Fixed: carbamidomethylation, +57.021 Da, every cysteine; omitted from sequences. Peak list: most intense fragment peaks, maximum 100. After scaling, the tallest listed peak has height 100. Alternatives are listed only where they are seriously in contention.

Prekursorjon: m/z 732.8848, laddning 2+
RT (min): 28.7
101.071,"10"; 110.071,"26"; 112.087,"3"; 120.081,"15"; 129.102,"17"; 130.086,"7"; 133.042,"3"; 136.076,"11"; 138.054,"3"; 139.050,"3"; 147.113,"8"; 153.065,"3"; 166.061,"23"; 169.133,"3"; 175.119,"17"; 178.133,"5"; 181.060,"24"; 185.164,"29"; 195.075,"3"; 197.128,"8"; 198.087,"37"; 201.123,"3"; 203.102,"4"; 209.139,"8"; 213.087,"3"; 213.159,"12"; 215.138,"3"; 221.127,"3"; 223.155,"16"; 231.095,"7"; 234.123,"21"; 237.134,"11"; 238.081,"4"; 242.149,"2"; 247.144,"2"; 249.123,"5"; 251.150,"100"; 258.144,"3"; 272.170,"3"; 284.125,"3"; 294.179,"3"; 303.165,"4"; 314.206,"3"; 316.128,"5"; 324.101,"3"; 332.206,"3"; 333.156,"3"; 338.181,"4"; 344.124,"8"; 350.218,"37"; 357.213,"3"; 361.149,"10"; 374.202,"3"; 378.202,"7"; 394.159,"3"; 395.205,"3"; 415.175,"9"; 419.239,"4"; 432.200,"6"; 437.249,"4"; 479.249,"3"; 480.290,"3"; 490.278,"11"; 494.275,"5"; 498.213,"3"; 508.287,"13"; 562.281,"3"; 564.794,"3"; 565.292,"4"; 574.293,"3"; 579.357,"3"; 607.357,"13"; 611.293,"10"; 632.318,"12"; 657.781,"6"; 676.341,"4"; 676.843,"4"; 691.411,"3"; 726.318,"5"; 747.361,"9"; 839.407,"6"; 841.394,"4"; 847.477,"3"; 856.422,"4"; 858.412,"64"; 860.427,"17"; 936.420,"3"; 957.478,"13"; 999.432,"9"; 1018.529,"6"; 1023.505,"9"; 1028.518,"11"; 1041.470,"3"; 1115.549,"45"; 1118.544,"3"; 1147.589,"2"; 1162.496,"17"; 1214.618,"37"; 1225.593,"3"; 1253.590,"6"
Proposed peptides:
1) LHVSAVPESLPCR | near certain, 99%
PTMs: only the fixed ones | Chemical formula: C63H105N19O19S | Backbone bonds with an ion: 9 of 12 | Protein match: Origin recognition complex subunit 1 (ORC1, Q13415) | Taxon: Homo sapiens | Neutral mass: 1463.755 Da | Order not fixed by the main ion series: P7-E8, S9-L10, P11-C12
Fragment ions:
251.150: b2
858.412: y7
1115.549: y10
350.218: b3
1214.618: y11
110.071: immonium H
175.119: y1
223.155: a2
508.287: b5
957.478: y8
607.357: b6
632.318: y5
237.134: int HV
490.278: b5-H2O
1028.518: y9
415.175: y3-NH3
197.128: int VP
209.139: int HV-CO
432.200: y3
841.394: y7-NH3
437.249: b4
676.843: y12²⁺ iso1
676.341: y12²⁺
419.239: b4-H2O
258.144: int VSA
579.357: a6
480.290: a5
201.123: int SL
479.249: y8²⁺
357.213: int VSAV
332.206: b3-H2O
169.133: int VP-CO
112.087: immonium R-NH3
133.042: immonium C(cam)
395.205: int HVSA

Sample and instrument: The sample was prepared from Homo sapiens. Sample details: run type: fraction series; strain: MHCC97H; material: cells; health: hepatocellular carcinoma; method: Q Exactive, data-dependent LC-MS/MS. The fragments were produced by HCD.